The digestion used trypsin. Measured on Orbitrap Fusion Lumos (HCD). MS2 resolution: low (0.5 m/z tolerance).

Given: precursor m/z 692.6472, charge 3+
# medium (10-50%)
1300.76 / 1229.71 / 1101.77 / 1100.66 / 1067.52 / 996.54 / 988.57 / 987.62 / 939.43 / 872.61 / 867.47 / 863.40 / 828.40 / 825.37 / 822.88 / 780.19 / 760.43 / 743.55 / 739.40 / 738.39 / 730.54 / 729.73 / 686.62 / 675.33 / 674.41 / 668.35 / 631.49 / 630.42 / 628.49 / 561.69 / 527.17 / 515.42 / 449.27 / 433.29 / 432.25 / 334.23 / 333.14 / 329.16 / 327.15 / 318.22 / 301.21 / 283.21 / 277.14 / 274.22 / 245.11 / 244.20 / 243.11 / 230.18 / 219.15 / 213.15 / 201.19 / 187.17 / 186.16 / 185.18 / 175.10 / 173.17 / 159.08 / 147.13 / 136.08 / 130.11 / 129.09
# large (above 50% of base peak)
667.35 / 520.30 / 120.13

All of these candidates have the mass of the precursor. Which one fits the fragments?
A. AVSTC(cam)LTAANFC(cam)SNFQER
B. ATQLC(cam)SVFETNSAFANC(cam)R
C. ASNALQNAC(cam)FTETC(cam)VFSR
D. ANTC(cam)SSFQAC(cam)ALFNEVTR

(B)
Matched b and y ions per candidate: 3 for A, 11 for B, 5 for C and 2 for D.

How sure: 99%
Peak identities:
175.10,y1
449.27,y3
520.30,y4
667.35,y5
738.39,y6
825.37,y7
939.43,y8
173.17,b2
301.21,b3
760.43,b7
318.22,y2-NH3
432.25,y3-NH3
822.88,y14-H2O++
283.21,b3-H2O
120.13,imm(F)
668.35,y5 iso1
739.40,y6 iso1